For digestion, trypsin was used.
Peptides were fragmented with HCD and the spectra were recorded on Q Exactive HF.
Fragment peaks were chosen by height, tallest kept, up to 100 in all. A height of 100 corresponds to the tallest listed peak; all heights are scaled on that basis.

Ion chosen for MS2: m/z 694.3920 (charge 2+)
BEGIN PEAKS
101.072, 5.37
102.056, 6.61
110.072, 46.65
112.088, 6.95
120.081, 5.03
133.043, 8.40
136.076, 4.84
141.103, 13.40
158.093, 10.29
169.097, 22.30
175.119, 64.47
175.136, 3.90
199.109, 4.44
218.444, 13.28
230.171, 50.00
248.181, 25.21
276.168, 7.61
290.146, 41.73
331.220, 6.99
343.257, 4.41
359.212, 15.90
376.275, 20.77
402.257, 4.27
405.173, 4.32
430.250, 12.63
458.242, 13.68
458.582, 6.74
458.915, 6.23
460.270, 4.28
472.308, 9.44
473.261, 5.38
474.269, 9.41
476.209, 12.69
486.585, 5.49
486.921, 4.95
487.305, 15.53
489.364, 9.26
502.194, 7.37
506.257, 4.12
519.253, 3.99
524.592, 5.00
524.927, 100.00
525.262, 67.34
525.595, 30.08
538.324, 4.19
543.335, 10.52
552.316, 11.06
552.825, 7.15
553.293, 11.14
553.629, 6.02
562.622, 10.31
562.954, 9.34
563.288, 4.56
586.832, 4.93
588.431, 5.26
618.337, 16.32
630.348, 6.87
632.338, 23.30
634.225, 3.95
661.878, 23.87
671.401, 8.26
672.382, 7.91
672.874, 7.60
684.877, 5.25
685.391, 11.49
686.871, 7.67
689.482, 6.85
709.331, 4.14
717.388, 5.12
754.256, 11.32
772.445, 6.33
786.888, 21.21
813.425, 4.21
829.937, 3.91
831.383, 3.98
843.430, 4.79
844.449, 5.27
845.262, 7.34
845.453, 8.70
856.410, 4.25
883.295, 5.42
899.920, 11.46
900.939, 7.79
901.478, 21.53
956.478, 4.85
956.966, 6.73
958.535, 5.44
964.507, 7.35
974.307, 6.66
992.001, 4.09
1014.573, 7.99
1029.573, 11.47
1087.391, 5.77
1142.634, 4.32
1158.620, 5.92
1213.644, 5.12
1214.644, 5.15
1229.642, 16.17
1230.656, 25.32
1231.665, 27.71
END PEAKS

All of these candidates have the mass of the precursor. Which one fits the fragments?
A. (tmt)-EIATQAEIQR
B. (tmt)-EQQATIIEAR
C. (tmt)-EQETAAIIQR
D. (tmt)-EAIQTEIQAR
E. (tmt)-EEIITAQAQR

Candidate D.

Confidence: secure, 99%
Fragment matches: 101.072 is imm(Q) | 102.056 is imm(E) | 112.088 is imm(R-NH3) | 158.093 is y1-NH3+ | 175.119 is y1+ | 230.171 is whole tag | 331.220 is a1+ | 359.212 is b1+ | 402.257 is a2+ | 430.250 is b2+ | 487.305 is y4+ | 543.335 is b3+ | 671.401 is b4+ | 685.391 is precursor-H2O++ | 717.388 is y6+ | 772.445 is b5+ | 845.453 is y7+ | 901.478 is b6+ | 958.535 is y8+ | 1014.573 is b7+ | 1029.573 is y9+ | 1142.634 is b8+ | 1213.644 is b9+ | 1214.644 is b9+ isotope